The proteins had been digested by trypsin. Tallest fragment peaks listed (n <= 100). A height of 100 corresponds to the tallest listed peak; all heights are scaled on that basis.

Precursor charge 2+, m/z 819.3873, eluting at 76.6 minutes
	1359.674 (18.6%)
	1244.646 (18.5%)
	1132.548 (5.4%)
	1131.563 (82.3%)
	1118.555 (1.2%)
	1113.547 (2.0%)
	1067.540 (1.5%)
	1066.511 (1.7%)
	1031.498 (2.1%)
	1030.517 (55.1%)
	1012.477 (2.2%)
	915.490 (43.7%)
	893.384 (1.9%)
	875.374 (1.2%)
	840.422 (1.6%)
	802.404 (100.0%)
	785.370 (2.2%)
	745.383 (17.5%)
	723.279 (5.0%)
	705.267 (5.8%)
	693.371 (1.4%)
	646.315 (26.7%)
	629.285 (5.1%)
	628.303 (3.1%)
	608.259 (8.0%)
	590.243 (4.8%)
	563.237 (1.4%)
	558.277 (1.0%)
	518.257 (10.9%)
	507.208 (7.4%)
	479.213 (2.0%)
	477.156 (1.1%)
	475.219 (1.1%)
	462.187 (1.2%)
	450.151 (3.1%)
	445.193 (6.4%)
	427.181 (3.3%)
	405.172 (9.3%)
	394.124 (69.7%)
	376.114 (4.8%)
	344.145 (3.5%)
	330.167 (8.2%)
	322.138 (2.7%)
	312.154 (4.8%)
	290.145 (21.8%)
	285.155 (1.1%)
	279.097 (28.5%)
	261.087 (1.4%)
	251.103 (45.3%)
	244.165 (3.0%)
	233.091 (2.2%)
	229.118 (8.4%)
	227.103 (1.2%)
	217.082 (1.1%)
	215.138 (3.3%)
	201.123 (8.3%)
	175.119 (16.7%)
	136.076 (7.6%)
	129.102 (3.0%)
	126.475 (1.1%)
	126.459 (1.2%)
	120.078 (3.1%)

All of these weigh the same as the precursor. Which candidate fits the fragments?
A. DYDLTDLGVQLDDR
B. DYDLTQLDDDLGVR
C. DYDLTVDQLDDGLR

Selected: A, DYDLTDLGVQLDDR. Number of matched b and y ions: 18 for A, 9 for B and 9 for C.

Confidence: confident
Fragment assignments:
y1	175.119
y2	290.145
y3	405.172
y4	518.257
y5	646.315
y6	745.383
y7	802.404
y8	915.490
y9	1030.517
y10	1131.563
y11	1244.646
y12	1359.674
b2	279.097
b3	394.124
b4	507.208
b5	608.259
b6	723.279
b8	893.384
y5-H2O	628.303
y5-NH3	629.285
y10-H2O	1113.547
b2-H2O	261.087
b3-H2O	376.114
b5-H2O	590.243
b6-H2O	705.267
b8-H2O	875.374
a2	251.103
a4	479.213
internal DL-CO	201.123
internal LT	215.138
internal TD	217.082
internal DL	229.118
internal GVQ	285.155
internal DLT-H2O	312.154
internal DLT	330.167
internal LDD	344.145
internal DLTD	445.193
imm(Y)	136.076